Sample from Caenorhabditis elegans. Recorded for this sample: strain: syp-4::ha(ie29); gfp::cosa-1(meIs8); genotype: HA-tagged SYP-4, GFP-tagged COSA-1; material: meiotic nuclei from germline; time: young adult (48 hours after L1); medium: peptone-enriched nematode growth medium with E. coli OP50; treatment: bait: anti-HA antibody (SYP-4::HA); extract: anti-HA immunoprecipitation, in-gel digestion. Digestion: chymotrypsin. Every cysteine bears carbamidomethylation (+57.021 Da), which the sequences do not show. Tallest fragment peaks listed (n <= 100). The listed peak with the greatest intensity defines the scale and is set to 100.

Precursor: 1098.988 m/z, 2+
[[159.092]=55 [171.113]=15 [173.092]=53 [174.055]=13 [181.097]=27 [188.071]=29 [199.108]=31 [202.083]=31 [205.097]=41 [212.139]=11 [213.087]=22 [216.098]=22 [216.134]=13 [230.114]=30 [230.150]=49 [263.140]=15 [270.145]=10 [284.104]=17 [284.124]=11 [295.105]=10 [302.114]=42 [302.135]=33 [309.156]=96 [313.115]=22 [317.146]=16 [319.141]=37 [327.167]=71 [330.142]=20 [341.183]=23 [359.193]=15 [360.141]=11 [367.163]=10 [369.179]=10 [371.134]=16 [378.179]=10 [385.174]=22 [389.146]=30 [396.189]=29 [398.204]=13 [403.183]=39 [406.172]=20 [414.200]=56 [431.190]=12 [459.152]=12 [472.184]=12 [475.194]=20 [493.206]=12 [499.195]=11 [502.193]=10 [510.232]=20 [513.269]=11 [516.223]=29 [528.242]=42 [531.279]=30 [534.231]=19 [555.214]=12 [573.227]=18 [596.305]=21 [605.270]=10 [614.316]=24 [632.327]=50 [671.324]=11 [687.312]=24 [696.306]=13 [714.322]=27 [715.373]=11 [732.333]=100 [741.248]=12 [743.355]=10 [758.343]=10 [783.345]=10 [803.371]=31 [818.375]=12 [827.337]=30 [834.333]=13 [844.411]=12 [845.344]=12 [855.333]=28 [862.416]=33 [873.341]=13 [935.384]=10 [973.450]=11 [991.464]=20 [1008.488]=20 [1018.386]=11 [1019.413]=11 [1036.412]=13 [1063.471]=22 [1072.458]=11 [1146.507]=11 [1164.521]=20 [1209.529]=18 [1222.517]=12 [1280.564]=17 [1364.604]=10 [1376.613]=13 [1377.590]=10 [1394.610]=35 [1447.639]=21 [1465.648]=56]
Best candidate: TAETKTTEEW(+31.99)ANAPTQSNW [fairly confident, 90%]
Modified residues: dioxidation on W10; Molecular formula: C93H137N25O37; Cleavages seen: 15 of 18; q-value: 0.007
Explained peaks:
- y6, 732.333
- PTQ-H2O internal, 309.156
- PTQ internal, 327.167
- PTQS internal, 414.200
- b13, 1465.648
- imm W, 159.092
- b2, 173.092
- b6, 632.327
- TK internal, 230.150
- y2-NH3, 302.114
- PTQSN internal, 528.242
- y1, 205.097
- b4, 403.183
- y2, 319.141
- b12, 1394.610
- b3, 302.135
- b8, 862.416
- SN internal, 202.083
- y7, 803.371
- PT internal, 199.108
- b5, 531.279
- TQ internal, 230.114
- y3-NH3, 389.146
- y4-H2O, 516.223
- y6-H2O, 714.322
- PT-H2O internal, 181.097
- b6-H2O, 614.316
- ETK-H2O internal, 341.183
- QS internal, 216.098
- b4-H2O, 385.174
- b13-H2O, 1447.639
- W(+31.99)ANA internal, 475.194
- QSN internal, 330.142
- y3, 406.172
- b9, 991.464
- y4, 534.231
- b10, 1209.529
- b11, 1280.564
- TQS internal, 317.146
- PT-CO internal, 171.113
- ETK internal, 359.193
- APTQ internal, 398.204
- TQSN internal, 431.190
- b8-H2O, 844.411
- b5-H2O, 513.269
- TEE internal, 360.141
- b9-H2O, 973.450
- b3-H2O, 284.124
- TK-H2O internal, 212.139
- b10 2+, 605.270
- APT internal, 270.145
- b12-NH3, 1377.590